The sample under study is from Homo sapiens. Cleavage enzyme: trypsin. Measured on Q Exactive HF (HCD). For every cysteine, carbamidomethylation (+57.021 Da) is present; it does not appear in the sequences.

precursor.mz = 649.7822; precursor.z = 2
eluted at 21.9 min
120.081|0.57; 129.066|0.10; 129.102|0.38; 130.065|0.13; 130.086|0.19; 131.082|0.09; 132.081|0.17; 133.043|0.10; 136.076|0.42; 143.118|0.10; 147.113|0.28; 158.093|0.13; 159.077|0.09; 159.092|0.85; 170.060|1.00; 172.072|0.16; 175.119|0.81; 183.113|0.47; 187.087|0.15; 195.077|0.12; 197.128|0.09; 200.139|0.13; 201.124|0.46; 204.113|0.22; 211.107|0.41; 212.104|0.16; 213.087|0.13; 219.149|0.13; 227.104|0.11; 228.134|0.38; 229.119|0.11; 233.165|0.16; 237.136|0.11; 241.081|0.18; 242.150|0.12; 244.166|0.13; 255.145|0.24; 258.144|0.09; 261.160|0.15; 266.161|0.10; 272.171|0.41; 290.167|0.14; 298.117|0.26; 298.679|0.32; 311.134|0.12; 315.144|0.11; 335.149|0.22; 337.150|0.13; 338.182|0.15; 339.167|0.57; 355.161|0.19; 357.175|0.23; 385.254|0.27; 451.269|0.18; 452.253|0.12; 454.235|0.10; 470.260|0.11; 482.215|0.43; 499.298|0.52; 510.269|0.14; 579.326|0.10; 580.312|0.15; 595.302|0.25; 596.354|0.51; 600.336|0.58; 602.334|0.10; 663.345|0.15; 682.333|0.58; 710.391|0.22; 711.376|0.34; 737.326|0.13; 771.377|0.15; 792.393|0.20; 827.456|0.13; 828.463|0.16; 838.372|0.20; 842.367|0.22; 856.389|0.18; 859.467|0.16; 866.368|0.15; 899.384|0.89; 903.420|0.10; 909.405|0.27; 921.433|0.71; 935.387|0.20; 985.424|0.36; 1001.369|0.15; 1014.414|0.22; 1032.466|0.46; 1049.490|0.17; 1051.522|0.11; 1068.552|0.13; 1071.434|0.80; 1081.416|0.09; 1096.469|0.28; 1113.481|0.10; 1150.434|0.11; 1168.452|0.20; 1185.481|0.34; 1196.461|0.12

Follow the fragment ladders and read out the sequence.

Given a precursor m/z of 649.7822 and a charge of 2+, the neutral mass equals 1297.550 Da.

y ions, from the C-terminus, starting at water plus a proton (19.018):
y1 175.119: +156.101 = R
y2 335.149: +160.030 = C(+57.02)
y3 482.215: +147.066 = F
y4 595.302: +113.087 = L/I
y5 682.333: +87.031 = S
y6 842.367: +160.034 = C(+57.02)
y7 899.384: +57.017 = G
y8 1014.414: +115.030 = D
y9 1071.434: +57.020 = G
y10 1185.481: +114.047 = N
Remainder from the last y ion to MH+: 113.08 = L/I

The assignment is INGDGCSLFCR, and calculation gives its mass as 1297.554 Da. Note that the steps do not separate L from I.

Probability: 99%
Identified fragments: Imm-F (120.081), Imm-C(cam) (133.043), y1-NH3 (158.093), y1 (175.119), a2 (200.139), b2-NH3 (211.107), b2 (228.134), y2 (335.149), y3 (482.215), y4 (595.302), y5 (682.333), y6 (842.367), y7 (899.384), y8 (1014.414), y9 (1071.434), y10-NH3 (1168.452), y10 (1185.481)